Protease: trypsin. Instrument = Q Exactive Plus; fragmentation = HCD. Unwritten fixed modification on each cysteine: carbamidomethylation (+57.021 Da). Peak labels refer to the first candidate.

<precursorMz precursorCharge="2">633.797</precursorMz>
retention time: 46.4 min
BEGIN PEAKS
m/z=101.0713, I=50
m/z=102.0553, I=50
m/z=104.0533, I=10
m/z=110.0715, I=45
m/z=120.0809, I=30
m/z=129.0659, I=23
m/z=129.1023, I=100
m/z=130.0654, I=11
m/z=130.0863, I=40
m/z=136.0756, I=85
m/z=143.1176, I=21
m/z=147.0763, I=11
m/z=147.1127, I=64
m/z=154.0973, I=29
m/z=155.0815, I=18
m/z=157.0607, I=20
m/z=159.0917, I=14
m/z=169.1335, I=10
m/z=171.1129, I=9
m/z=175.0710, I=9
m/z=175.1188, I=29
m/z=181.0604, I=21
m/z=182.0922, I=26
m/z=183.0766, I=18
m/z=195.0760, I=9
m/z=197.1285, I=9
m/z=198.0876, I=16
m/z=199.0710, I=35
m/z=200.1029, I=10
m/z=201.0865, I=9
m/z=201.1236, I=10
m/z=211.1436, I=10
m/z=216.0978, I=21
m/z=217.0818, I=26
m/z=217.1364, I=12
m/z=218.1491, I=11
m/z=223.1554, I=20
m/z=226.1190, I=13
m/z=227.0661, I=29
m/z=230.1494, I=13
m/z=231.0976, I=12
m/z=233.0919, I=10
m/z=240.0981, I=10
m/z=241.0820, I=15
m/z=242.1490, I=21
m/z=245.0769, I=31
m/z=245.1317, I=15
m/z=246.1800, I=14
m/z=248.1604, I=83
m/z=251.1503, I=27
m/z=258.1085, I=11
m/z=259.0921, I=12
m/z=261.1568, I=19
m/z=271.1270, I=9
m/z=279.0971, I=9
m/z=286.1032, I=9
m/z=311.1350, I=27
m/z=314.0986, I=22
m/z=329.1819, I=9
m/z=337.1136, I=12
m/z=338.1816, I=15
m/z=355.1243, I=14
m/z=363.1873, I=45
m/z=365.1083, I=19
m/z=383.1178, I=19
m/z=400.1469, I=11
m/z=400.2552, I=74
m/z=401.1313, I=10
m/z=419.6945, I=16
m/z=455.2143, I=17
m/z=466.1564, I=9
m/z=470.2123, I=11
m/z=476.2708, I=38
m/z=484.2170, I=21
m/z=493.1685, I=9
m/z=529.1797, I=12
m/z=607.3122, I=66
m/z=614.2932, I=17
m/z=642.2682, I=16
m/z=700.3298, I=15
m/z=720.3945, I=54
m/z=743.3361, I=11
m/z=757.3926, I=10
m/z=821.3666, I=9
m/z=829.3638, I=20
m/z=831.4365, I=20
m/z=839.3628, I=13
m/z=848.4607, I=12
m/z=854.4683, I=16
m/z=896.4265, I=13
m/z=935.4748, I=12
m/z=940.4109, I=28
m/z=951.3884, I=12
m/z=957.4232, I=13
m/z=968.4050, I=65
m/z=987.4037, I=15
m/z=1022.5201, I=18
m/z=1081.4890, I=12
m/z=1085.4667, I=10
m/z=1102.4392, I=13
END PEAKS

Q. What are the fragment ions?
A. {"Imm-Q": 101.0713, "a1": 102.0553, "Imm-M": 104.0533, "y1-H2O": 129.1023, "y1-NH3": 130.0863, "y1": 147.1127, "a2": 217.0818, "b2-H2O": 227.0661, "y2-H2O": 230.1494, "b2": 245.0769, "y2": 248.1604, "b3-H2O": 314.0986, "int SQL": 329.1819, "y3": 363.1873, "b4-H2O": 401.1313, "y4": 476.2708, "y5": 607.3122, "b6-H2O": 642.2682, "y6": 720.3945, "y7": 848.4607, "y9": 1022.5201}

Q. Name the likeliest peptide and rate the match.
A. EDSSQLMLDTK, probability 0.99

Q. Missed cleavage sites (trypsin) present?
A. No missed sites.

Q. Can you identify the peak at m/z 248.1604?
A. The signal at m/z 248.1604 is annotated y2: the last 2 residues (TK), charge 1+.

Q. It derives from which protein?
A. Unconventional myosin-Vc (MYO5C, Q9NQX4), residues 1699 to 1709.